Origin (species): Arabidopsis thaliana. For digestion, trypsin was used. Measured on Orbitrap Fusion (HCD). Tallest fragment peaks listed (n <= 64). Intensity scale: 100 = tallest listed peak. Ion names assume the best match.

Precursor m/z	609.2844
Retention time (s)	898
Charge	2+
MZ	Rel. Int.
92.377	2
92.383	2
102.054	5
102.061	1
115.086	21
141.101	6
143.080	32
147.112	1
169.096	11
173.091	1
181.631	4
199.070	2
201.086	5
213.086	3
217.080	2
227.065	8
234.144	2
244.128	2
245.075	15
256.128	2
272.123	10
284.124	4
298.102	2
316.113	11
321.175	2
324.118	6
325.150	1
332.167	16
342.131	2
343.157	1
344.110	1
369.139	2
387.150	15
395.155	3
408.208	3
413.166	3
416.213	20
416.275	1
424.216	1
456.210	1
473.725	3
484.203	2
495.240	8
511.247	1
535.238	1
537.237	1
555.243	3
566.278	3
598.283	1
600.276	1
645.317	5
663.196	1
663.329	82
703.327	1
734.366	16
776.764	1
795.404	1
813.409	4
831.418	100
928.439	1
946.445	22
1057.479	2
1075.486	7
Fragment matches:
* 102.054 = E immonium
* 115.086 = a2+
* 141.101 = PA-CO internal
* 143.080 = b2+
* 147.112 = y1+
* 169.096 = PA internal
* 173.091 = AE-CO internal
* 201.086 = AE internal
* 213.086 = DP internal
* 217.080 = ED-CO internal
* 227.065 = ED-H2O internal
* 234.144 = y2+
* 244.128 = a3+
* 245.075 = ED internal
* 256.128 = PAS internal
* 272.123 = b3+
* 284.124 = DPA internal
* 298.102 = AED-H2O internal
* 316.113 = AED internal
* 321.175 = y3+
* 324.118 = EDP-H2O internal
* 332.167 = y7++
* 342.131 = EDP internal
* 343.157 = PASS internal
* 369.139 = b4-H2O+
* 387.150 = b4+
* 408.208 = y4+
* 413.166 = AEDP internal
* 416.213 = y9++
* 424.216 = PAPAS internal
* 456.210 = a5+
* 473.725 = y10++
* 484.203 = b5+
* 495.240 = y5+
* 511.247 = PAPASS internal
* 555.243 = b6+
* 566.278 = y6+
* 600.276 = precursor-H2O++
* 645.317 = y7-H2O+
* 663.329 = y7+
* 734.366 = y8+
* 813.409 = y9-H2O+
* 831.418 = y9+
* 928.439 = y10-H2O+
* 946.445 = y10+
* 1057.479 = y11-H2O+
* 1075.486 = y11+
Best candidate: AAEDPAPASSSSK 99%
Modifications: none
Matched intensity: 95%
Bonds covered: 11 of 12
Order taken from the database: none